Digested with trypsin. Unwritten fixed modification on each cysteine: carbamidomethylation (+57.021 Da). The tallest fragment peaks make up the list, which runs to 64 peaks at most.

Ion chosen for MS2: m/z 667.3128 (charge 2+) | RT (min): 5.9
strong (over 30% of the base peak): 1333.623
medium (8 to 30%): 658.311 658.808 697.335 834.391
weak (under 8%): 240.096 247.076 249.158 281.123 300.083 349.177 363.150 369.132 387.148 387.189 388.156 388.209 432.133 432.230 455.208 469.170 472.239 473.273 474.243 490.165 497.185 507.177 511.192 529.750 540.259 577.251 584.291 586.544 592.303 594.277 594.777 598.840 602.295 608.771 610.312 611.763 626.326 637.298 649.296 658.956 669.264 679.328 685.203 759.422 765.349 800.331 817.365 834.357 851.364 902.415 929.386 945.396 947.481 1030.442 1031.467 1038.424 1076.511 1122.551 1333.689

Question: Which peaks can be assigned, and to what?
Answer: {"240.096": "b_2-H2O", "349.177": "y_5++", "387.148": "b_3", "474.243": "y_7++", "529.750": "y_8-H2O++", "594.277": "y_9-NH3++", "594.777": "y_9-NH3++ M+1", "637.298": "b_5", "658.311": "parent-H2O++", "658.808": "parent-NH3++", "679.328": "y_5-H2O", "697.335": "y_5", "765.349": "b_6", "817.365": "y_6-NH3", "834.391": "y_6", "902.415": "b_7", "947.481": "y_7", "1076.511": "y_8", "1333.623": "parent"}

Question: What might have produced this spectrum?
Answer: EQELHQHQER (prob. 99%)

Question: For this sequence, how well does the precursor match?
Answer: Calculation gives m/z 667.3158, hence an error of -4.5 ppm.

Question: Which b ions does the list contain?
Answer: b3, b5, b6 and b7.

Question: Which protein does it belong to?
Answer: Leucine-rich repeat-containing protein 46 (Lrrc46, Q9DAP0), residues 210 to 219.

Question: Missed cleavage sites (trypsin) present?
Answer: Missed sites: 0.